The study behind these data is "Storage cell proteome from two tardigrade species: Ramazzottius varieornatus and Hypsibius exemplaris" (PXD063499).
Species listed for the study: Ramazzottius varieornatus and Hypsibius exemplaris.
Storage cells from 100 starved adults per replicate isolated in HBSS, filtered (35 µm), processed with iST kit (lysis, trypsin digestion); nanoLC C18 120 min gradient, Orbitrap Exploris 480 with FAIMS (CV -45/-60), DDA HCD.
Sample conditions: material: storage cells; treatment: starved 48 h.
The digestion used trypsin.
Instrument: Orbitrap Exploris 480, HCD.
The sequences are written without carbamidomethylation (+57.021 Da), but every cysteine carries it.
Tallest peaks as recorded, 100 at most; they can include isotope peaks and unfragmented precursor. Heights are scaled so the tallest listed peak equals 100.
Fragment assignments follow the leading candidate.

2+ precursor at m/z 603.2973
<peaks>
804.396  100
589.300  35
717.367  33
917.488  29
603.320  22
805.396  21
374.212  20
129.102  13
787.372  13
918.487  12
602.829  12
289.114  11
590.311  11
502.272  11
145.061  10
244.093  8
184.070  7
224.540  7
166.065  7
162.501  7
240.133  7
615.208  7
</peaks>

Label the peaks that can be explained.
145.061: b2 | 184.070: b3-H2O | 289.114: b4 | 374.212: y3 | 502.272: y4 | 589.300: y5 | 717.367: y6 | 787.372: y7-NH3 | 804.396: y7 | 805.396: y7 M+1 | 917.488: y8 | 918.487: y8 M+1

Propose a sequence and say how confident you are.
GSGSLSQSQAQR
Est. probability: 99%

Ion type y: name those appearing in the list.
y3, y4, y5, y6, y7 and y8.

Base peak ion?
m/z 804.396 corresponds to y7, i.e. the last 7 residues (SQSQAQR), charge 1+.

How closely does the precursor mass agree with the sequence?
The theoretical m/z is 603.2971, which gives an error of +0.3 ppm.